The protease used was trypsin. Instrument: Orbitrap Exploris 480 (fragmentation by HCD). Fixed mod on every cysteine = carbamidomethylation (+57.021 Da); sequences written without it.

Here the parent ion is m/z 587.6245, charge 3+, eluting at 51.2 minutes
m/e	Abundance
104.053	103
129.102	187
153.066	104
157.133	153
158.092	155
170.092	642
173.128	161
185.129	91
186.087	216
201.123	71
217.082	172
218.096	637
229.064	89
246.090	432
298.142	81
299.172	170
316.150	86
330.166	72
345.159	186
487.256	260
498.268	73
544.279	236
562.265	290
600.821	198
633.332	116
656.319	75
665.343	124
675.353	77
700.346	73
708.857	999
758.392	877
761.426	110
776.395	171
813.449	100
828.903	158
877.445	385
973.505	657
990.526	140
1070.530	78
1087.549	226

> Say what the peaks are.
633.33,y6
761.43,y7 +K
973.51,y9 +PD
487.26,y9^2+
1087.55,y10 +N
544.28,y10^2+
600.82,y11^2+ +I
665.34,y12^2+ +E
708.86,y13^2+ +S
758.39,y14^2+ +V
246.09,b2 +NM
345.16,b3 +V
158.09,y1-17
1070.53,y10-17
700.35,y13-17^2+
229.06,b2-17
218.10,a2
173.13,int. SL-28
201.12,int. SL
217.08,int. SE
298.14,int. VSE-18
316.15,int. VSE
330.17,int. SEI
104.05,immonium M

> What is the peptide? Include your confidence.
* NMVSEINPDKNSLGSR: almost certain
Likely also present: NALTTLPM(ox)GGGK, 2+, precursor 588.31. Ions: b2 186.09, b3 299.17, y6 562.27, y7 675.35, y8 776.40, y9 877.45, y10 990.53